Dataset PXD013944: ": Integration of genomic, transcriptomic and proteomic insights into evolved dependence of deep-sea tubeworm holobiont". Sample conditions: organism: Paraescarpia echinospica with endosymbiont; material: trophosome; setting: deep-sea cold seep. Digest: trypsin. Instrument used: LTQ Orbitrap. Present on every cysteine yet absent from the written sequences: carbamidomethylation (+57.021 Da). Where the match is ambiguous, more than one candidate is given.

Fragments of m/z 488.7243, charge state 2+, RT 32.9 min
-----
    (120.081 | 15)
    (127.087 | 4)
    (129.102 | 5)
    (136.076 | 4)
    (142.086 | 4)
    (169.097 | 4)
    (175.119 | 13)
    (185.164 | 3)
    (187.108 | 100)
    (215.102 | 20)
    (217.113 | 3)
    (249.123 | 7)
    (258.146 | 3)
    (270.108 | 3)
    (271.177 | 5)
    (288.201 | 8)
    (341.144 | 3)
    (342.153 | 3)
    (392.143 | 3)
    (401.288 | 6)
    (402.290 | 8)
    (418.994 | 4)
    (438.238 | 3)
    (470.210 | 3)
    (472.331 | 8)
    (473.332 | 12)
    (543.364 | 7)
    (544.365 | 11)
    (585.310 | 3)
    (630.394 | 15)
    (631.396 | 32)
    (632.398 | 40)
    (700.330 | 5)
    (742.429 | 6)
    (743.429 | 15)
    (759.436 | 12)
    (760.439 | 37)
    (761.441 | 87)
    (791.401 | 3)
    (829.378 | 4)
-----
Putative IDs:
1. FEDFYQK: 90%
Modified residues: none | Chemical formula: C47H61N9O14 | Precursor mass error: +0.3 ppm | Matched intensity: 10% | Bond coverage: 4 of 6 | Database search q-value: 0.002
Fragment matches: [(438.238, "y3+ +YQK"), (585.310, "y4+ +F"), (700.330, "y5+ +D"), (829.378, "y6+ +E"), (392.143, "b3+ +FED"), (129.102, "y1-H2O+"), (258.146, "y2-NH3+"), (342.153, "y5-NH3++"), (249.123, "a2+"), (120.081, "imm. F"), (136.076, "imm. Y")]